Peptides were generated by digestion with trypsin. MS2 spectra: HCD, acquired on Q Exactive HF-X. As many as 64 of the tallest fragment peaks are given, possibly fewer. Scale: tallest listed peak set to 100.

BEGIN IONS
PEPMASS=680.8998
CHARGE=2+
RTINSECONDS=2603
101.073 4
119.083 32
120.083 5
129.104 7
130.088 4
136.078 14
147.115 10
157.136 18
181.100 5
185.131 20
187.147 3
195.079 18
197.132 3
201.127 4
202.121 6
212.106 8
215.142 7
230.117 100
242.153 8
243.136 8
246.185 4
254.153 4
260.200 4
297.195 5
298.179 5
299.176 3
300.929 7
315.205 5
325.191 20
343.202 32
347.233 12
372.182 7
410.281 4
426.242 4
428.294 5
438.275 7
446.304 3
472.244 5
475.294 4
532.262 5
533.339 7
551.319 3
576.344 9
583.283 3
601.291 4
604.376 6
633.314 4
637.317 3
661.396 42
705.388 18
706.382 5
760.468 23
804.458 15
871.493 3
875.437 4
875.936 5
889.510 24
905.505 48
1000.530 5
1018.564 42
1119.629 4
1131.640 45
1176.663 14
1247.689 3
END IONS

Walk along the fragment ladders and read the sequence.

The precursor ion at m/z 680.8998 carries charge 2+, so its neutral mass is 1359.785 Da.

We read the y series from the C-terminus, starting from water plus a proton (19.018):
y1 147.115: +128.097 = K
y2 260.200: +113.085 = L/I
y4 475.294: +215.094 = a gap consistent with N + T, or Q + S
y5 576.344: +101.050 = T
y6 705.388: +129.044 = E
y7 804.458: +99.070 = V
y8 905.505: +101.047 = T
y? 1176.663: +271.158 = a gap of unknown composition
Beyond the last y ion, up to the whole peptide (MH+): 184.13 = a gap consistent with A + L/I

b series, reading in from the N-terminus, initial value a proton (1.007):
b2 185.131: +184.124 = a gap consistent with A + L/I
b3 242.153: +57.022 = G
b4 343.202: +101.049 = T

Given the precursor mass, the b ion at 343.202 and the y ion at 905.505 break bonds that are 113.09 apart: L/I

These steps get as far as [184.124 Da]GTLTVET[215.094 Da]LK, leaving the gaps open. Each L may be isoleucine.

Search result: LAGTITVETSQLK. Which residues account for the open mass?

184.124 = LA (calculated 184.121)
215.094 = SQ (calculated 215.091)
The peptide's calculated mass is 1359.761 Da.

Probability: 0.98
Annotation: int(AGT) = 230.117, y8 = 905.505, b4 = 343.202, b2 = 185.131, b4-H2O = 325.191, a2 = 157.136, y6 = 705.388, y7 = 804.458, y11 = 1176.663, y1 = 147.115, y5 = 576.344, b3 = 242.153, int(AGT-H2O) = 212.106, y1-H2O = 129.104, b5-H2O = 438.275, a4 = 315.205, Q immonium = 101.073, y1-NH3 = 130.088, y2 = 260.200, y4 = 475.294, y10-H2O^2 = 551.319